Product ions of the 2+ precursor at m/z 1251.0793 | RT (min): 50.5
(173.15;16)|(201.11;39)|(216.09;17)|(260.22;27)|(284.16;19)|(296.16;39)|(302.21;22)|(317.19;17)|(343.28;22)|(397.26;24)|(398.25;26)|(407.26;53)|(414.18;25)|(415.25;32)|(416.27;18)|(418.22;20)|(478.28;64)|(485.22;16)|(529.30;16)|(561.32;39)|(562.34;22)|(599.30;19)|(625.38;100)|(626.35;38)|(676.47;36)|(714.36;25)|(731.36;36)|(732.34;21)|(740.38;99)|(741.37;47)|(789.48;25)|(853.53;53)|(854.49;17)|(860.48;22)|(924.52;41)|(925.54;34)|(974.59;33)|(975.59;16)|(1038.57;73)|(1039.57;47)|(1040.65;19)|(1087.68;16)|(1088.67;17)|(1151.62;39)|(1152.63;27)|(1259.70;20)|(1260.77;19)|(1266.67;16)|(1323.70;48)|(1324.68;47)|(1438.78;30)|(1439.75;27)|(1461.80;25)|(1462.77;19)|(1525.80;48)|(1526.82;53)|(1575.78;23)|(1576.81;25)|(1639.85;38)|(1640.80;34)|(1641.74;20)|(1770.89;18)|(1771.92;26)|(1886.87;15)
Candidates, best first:
#1 ISLTNSDMNSDGDINALDFAM[Oxidation]LK, 99%
Theoretical neutral mass: 2500.1462 Da | Backbone bonds with an ion: 18 of 22 | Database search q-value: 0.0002 | Residues whose order the peaks leave open: I1-S2, L3-T4, S6-D7, L22-K23
Ion assignments: 260.22 -> y2, 407.26 -> y3, 478.28 -> y4, 625.38 -> y5, 740.38 -> y6, 853.53 -> y7, 924.52 -> y8, 1038.57 -> y9, 1151.62 -> y10, 1266.67 -> y11, 1323.70 -> y12, 1438.78 -> y13, 1525.80 -> y14, 1639.85 -> y15, 1770.89 -> y16, 201.11 -> b2, 415.25 -> b4, 529.30 -> b5, 731.36 -> b7, 296.16 -> b3-H2O, 397.26 -> b4-H2O, 398.25 -> b4-NH3, 599.30 -> b6-NH3, 714.36 -> b7-NH3, 173.15 -> a2, 626.35 -> y5 M+1, 732.34 -> b7 M+1, 741.37 -> y6 M+1, 854.49 -> y7 M+1, 1039.57 -> y9 M+1, 1152.63 -> y10 M+1, 1324.68 -> y12 M+1, 1439.75 -> y13 M+1, 1526.82 -> y14 M+1, 1640.80 -> y15 M+1

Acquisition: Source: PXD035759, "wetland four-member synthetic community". Conditions of this sample: organism: Ruminiclostridium cellulolyticum + Desulfovibrio vulgaris + Methanospirillum hungatei + Methanosaeta concilii; strain: H10 + Hildenborough + JF-1 + GP6; material: cells (quad-culture cell pellet); medium: modified VM medium with 10 g/L cellulose. The proteins had been digested by trypsin. Measured on LTQ Orbitrap Elite (HCD). Fragment tolerance: 0.5 m/z.